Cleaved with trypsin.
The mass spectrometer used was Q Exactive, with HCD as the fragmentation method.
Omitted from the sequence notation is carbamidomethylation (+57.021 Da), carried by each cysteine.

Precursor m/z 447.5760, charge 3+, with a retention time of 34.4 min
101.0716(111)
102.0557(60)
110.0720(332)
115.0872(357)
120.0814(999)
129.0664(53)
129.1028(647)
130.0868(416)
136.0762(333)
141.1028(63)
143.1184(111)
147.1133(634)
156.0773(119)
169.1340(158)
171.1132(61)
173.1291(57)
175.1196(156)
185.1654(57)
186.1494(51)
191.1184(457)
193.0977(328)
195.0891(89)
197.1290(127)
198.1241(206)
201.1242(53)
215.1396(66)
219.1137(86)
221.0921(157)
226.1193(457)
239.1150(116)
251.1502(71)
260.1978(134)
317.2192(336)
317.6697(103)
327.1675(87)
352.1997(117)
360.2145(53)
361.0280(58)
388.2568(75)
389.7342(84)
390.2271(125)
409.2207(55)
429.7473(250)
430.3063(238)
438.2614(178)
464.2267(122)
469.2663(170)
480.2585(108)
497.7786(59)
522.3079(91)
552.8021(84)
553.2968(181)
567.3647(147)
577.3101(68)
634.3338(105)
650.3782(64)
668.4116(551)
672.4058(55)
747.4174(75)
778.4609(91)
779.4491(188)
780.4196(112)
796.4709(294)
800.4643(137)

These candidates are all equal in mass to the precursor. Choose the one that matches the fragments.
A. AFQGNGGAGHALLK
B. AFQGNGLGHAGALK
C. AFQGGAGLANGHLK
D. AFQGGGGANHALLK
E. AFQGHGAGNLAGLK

E, that is, AFQGHGAGNLAGLK.

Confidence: very strong
Matched peaks:
101.0716: imm. Q
110.0720: imm. H
120.0814: imm. F
129.1028: y1-H2O
130.0868: y1-NH3
147.1133: y1
191.1184: a2
219.1137: b2
260.1978: y2
317.2192: y3
388.2568: y4
469.2663: y10 2+
497.7786: y11 2+
553.2968: y12-NH3 2+
672.4058: y7
800.4643: y9